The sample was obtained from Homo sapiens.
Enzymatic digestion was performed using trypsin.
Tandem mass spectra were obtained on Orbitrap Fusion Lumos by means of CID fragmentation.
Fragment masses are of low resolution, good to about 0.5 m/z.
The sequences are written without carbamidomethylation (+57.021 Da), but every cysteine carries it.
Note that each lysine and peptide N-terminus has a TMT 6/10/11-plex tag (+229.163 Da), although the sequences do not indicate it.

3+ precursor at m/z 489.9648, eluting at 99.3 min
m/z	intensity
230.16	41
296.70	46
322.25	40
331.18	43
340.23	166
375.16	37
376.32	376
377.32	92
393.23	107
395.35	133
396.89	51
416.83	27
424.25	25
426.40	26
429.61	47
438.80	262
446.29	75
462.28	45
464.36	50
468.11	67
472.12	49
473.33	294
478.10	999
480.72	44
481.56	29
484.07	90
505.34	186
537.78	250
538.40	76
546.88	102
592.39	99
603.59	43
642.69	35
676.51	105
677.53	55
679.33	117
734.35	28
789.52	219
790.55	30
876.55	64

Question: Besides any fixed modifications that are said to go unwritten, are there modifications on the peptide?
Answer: No modifications to list.

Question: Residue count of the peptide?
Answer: Length: 9 residues.

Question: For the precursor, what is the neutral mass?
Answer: In daltons, 1466.873, from (m/z − 1.00728) × 3.

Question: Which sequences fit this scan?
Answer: VFSIISSEK
ID confidence: confident

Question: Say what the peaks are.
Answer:
376.32  y1
505.34  y2
592.39  y3
296.70  y3^2
679.33  y4
340.23  y4^2
396.89  y5^2
676.51  b4
789.52  b5
395.35  b5^2
876.55  b6
438.80  b6^2
546.88  b8^2
331.18  y4-H2O^2
473.33  b7-H2O^2
537.78  b8-H2O^2
484.07  precursor-H2O^3
377.32  y1 13C
677.53  b4 13C
790.55  b5 13C

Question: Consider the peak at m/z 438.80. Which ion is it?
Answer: The peak at m/z 438.80 comes from b6^2, that is, the first 6 residues (VFSIIS), charge 2+.

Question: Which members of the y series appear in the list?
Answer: y1, y2, y3, y4 and y5.

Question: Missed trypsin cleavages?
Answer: None present.